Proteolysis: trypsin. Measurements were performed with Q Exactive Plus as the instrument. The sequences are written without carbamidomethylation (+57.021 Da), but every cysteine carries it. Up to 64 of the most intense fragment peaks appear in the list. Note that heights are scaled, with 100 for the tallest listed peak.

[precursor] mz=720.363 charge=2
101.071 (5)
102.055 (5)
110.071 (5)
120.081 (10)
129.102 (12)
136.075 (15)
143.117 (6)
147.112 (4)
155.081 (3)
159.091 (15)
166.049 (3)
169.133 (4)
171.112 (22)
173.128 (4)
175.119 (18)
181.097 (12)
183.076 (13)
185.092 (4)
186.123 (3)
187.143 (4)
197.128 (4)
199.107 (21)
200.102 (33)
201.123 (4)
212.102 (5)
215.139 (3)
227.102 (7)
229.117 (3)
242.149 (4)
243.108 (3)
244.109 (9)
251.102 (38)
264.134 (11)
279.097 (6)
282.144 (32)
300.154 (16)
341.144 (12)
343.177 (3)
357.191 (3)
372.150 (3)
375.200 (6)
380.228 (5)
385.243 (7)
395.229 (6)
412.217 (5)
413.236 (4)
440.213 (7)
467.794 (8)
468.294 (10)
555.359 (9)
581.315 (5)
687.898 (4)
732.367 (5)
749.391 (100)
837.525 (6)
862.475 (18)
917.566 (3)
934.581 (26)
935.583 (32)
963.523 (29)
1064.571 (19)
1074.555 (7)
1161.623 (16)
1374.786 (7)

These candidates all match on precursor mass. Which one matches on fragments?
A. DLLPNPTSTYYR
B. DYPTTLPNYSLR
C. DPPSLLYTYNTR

B, sequence DYPTTLPNYSLR. b and y ions matched to peaks: 2 for A, 9 for B and 1 for C.

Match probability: 99%
Peak identities: 136.08 is immonium Y | 175.12 is y1 | 251.10 is a2 | 279.10 is b2 | 282.14 is internal PTT-H2O | 300.15 is internal PTT | 375.20 is y6^2 | 413.24 is internal PTTL | 581.32 is y10^2 | 732.37 is y6-NH3 | 749.39 is y6 | 862.48 is y7 | 963.52 is y8 | 1064.57 is y9 | 1161.62 is y10